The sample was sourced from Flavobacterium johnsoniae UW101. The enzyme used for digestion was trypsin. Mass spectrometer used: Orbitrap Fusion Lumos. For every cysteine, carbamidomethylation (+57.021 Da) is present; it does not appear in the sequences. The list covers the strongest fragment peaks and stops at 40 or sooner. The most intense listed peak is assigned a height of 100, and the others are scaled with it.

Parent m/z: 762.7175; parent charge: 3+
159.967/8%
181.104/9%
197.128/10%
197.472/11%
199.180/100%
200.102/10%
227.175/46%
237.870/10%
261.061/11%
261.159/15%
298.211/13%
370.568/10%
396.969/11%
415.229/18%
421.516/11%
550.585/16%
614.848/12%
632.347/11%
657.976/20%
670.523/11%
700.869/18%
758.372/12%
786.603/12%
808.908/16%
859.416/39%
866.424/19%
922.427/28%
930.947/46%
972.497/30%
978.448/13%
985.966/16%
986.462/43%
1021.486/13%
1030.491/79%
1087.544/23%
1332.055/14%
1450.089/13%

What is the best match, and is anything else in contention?
1. LLAQEDTDGDKKITIDDNGPK (confidence 99%)

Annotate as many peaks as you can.
415.229 y4 | 758.372 y7 | 859.416 y8 | 972.497 y9 | 614.848 y11(2+) | 700.869 y13(2+) | 808.908 y15(2+) | 866.424 y16(2+) | 930.947 y17(2+) | 1030.491 y19(2+) | 227.175 b2 | 298.211 b3 | 922.427 y17-NH3(2+) | 985.966 y18-H2O(2+) | 986.462 y18-NH3(2+) | 1021.486 y19-H2O(2+) | 199.180 a2 | 200.102 internal-AQ